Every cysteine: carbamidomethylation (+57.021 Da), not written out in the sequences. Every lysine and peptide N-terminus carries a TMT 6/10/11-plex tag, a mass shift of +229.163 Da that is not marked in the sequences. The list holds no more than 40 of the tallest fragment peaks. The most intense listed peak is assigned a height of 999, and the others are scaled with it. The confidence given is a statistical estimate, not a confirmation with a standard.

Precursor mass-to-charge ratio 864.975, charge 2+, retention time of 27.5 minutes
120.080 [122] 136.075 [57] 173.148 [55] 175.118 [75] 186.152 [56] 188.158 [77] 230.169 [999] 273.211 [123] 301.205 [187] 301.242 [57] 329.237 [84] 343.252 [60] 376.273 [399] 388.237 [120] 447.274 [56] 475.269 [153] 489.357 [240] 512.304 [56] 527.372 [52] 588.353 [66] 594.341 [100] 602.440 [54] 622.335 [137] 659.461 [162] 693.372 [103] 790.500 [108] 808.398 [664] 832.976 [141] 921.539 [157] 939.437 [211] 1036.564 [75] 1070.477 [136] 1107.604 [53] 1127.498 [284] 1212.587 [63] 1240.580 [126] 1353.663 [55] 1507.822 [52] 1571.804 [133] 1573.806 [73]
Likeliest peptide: ASSFADMMGILK (0.90)
Formula: C71[13C]8H131N15[15N]2O21S2
Matched intensity: 82%
Bond coverage: 11 of 11
Residues whose order the peaks leave open: none
Ion assignments:
376.273  y1
489.357  y2
602.440  y3
659.461  y4
790.500  y5
921.539  y6
1036.564  y7
1107.604  y8
301.205  b1
388.237  b2
475.269  b3
622.335  b4
693.372  b5
808.398  b6
939.437  b7
1070.477  b8
1127.498  b9
1240.580  b10
1353.663  b11
273.211  a1
447.274  a3
594.341  a4
1212.587  a10
120.080  F immonium
230.169  tag ion

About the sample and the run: Enzymatic digestion was performed using trypsin. Acquired with HCD fragmentation.